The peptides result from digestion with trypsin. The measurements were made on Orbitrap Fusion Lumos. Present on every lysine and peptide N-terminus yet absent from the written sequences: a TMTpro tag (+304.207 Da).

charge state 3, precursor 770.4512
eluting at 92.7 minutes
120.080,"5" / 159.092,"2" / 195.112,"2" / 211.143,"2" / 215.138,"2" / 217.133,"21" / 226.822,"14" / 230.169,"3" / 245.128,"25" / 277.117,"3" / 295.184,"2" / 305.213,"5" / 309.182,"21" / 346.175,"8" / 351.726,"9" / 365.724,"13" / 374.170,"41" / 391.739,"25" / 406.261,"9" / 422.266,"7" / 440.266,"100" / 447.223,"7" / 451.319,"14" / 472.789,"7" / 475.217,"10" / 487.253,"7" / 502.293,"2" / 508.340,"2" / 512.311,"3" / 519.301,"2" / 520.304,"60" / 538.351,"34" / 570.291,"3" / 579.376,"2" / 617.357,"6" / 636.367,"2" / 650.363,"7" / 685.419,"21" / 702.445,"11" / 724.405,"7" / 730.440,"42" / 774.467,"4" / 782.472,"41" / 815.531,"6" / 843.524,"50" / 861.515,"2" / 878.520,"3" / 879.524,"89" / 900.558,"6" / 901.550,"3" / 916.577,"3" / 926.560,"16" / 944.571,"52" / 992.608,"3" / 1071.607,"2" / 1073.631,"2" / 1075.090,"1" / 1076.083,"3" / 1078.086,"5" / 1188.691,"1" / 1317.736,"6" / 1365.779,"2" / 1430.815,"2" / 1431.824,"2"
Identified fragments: 451.319 y1 +K; 538.351 y2 +S; 685.419 y3 +F; 782.472 y4 +P; 391.739 y4++; 879.524 y5 +P; 440.266 y5++; 992.608 y6 +L; 1365.779 y9 +PFE; 406.261 b1 +T; 520.304 b2 +N; 617.357 b3 +P; 730.440 b4 +L; 843.524 b5 +L; 944.571 b6 +T; 1188.691 b8 +PF; 1317.736 b9 +E; 1430.815 b10 +L; 861.515 y5-H2O; 502.293 b2-H2O; 926.560 b6-H2O; 702.445 a4; 815.531 a5; 916.577 a6; 195.112 int. PP; 211.143 int. PL; 215.138 int. LT; 217.133 int. PF-CO; 245.128 int. PF; 277.117 int. FE; 346.175 int. TPF; 374.170 int. PFE; 475.217 int. TPFE; 487.253 int. PFEL; 120.080 imm. F; 305.213 intact tag; 1431.824 b10 iso1
Interpretation: TNPLLTPFELPPFSK
ID confidence: very strong
Molecular formula: C98[13C]14H175N19[15N]4O28; Error: -0.4 ppm; Cleavages seen: 13 of 14; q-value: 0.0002